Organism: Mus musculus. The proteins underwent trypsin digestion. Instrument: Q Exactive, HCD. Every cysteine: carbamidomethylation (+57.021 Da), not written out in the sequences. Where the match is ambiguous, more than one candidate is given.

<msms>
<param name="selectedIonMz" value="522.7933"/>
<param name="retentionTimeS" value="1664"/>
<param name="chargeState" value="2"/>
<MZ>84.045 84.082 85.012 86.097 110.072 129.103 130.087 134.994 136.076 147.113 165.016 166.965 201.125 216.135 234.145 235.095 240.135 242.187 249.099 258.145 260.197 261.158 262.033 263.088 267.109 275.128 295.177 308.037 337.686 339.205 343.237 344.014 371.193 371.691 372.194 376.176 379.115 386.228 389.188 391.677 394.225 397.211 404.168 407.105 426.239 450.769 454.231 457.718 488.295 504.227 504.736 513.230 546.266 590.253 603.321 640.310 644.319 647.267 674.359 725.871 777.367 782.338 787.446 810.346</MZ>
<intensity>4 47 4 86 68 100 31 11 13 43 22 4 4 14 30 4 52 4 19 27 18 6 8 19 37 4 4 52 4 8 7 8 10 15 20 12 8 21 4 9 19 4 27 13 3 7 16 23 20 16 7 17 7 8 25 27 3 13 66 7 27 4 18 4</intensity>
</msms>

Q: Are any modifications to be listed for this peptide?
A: No reportable modification.

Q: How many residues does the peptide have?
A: The peptide has 10 residues.

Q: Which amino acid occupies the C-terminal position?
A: The residue is lysine (K).

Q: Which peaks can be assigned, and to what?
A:
m/z 147.113: y1
m/z 488.295: y4
m/z 603.321: y5
m/z 674.359: y6
m/z 337.686: y6++
m/z 787.446: y7
m/z 394.225: y7++
m/z 450.769: y8++
m/z 258.145: b3
m/z 129.103: y1-H2O
m/z 130.087: y1-NH3
m/z 240.135: b3-H2O
m/z 84.045: immonium Q-NH3
m/z 84.082: immonium K-NH3
m/z 86.097: immonium L/I

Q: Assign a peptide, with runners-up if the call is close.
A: GSLLADGRQK
Certainty: firm